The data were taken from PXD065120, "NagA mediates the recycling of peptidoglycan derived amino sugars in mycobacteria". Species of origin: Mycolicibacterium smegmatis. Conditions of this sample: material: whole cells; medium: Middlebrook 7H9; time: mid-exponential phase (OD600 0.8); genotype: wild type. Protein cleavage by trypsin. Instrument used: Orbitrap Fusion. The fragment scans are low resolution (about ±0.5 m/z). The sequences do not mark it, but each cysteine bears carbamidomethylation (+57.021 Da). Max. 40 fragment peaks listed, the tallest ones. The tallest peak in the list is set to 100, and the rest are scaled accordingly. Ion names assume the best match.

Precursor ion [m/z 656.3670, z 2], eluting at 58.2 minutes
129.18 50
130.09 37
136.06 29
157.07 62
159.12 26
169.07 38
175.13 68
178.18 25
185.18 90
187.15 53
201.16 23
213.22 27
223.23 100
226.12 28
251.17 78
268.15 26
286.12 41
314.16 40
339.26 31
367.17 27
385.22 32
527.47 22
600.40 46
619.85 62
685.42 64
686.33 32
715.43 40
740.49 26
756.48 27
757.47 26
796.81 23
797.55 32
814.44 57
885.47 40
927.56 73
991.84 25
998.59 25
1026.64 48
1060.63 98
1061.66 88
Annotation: 175.13: y1 +R, 600.40: y5, 715.43: y6 +D, 814.44: y7 +V, 927.56: y8 +L, 1026.64: y9 +V, 187.15: b2 +EG, 286.12: b3 +V, 157.07: y1-H2O, 169.07: b2-H2O, 268.15: b3-H2O, 367.17: b4-H2O, 159.12: a2, 385.22: b4 or y3
Plausible peptides:
1. EGVVLVDQSPIR: 99%
Calculated mass: 1310.7194 Da
Error: +0.0 ppm
Share of listed intensity explained: 36%
Bonds covered: 7 of 11
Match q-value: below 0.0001
Species: Mycolicibacterium smegmatis